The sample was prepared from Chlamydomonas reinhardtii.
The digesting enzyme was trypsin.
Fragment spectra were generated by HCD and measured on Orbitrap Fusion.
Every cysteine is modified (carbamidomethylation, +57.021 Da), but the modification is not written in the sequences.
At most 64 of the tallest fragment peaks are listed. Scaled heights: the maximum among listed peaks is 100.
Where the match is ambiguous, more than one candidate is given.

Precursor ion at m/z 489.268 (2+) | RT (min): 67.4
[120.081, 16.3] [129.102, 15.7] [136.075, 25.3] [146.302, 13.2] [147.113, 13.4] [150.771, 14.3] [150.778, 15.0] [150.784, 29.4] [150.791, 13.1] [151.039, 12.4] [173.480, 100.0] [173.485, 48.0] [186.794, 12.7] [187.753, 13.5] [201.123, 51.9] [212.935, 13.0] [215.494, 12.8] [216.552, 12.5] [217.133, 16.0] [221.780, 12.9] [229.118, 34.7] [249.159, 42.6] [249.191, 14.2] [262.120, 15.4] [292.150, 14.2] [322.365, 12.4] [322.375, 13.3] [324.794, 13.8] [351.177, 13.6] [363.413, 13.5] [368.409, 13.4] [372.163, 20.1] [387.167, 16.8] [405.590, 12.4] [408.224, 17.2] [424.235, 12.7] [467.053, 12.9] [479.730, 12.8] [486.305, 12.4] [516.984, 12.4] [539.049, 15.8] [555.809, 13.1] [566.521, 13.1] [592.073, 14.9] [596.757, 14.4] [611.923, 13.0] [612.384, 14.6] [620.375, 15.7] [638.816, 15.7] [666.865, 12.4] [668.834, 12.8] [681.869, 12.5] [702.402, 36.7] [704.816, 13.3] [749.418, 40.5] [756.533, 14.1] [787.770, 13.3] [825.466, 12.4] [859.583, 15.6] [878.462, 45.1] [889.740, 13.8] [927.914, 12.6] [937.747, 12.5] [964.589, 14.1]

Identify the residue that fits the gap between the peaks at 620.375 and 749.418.
Taking the difference yields 129.043, in agreement with glutamate (E), residue mass 129.043.

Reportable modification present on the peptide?
No, there is none to report.

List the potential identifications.
VEELNFVK, 95%

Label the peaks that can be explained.
120.081: F immonium; 129.102: y1-18; 147.113: y1; 201.123: a2; 229.118: b2; 620.375: y5; 749.418: y6; 878.462: y7

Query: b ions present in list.
b2.

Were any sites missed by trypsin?
There are none.